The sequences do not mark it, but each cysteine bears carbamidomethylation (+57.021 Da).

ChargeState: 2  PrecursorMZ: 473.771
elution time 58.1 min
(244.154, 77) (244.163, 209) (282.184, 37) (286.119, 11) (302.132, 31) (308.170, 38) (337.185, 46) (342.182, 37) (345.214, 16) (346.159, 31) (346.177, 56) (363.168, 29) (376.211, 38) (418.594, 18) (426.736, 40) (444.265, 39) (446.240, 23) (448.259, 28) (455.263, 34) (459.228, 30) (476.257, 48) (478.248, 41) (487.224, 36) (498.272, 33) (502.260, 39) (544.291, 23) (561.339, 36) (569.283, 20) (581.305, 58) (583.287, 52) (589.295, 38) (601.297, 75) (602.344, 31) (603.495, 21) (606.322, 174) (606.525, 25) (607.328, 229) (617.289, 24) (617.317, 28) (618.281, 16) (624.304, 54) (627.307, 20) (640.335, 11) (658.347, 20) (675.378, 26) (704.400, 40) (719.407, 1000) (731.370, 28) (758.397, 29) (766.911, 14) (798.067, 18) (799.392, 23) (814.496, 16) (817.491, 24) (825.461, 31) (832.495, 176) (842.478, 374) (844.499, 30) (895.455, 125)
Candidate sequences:
1. NLLNFTPK [99%]
Molecular formula: C44H71N11O12
Calculated mass: 945.5284 Da
Bonds covered: 6 of 7
Interpreted peaks: y6 = 719.407, y2 = 244.163, y7 = 832.495, y5 = 606.322, int(FTP) = 346.177, y5-NH3 = 589.295, b4 = 455.263, int(NFT) = 363.168, y3 = 345.214, y7-H2O = 814.496

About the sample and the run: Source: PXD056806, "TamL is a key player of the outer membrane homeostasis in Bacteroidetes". The sample was prepared from Flavobacterium johnsoniae. Experimental condition: medium: CYE medium. The digestion used trypsin. These spectra were measured on timsTOF Pro.